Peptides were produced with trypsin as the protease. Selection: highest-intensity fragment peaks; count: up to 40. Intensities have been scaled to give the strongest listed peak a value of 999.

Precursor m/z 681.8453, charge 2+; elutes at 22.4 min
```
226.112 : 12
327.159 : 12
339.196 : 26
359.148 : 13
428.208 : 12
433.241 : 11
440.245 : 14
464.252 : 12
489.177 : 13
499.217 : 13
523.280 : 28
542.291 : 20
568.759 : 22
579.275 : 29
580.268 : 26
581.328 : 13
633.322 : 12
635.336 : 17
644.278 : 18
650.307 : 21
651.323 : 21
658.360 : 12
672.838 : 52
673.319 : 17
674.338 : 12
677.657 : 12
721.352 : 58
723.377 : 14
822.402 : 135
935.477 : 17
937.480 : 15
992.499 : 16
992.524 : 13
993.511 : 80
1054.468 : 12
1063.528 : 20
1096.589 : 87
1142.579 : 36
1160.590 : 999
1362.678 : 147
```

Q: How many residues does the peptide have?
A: Residues: 14.

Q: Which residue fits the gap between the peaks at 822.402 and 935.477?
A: The step is 113.075; leucine or isoleucine (L/I) has residue mass 113.084 and matches it.

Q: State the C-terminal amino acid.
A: It is lysine (K).

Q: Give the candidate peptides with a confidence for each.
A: TTPAGITAADAM[+15.9949]VK (confidence 99%)

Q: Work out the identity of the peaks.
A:
428.21  b5
440.25  internal-PAGIT
464.25  y4
523.28  b6-H2O
579.28  y5
650.31  y6
672.84  parent-H2O^2
673.32  parent-NH3^2
721.35  y7
822.40  y8
935.48  y9
992.50  y10
1063.53  y11
1096.59  y12-CH4SO
1142.58  y12-H2O
1160.59  y12
1362.68  parent

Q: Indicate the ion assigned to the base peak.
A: At m/z 1160.590: y12, corresponding to the last 12 residues (PAGITAADAMVK), charge 1+.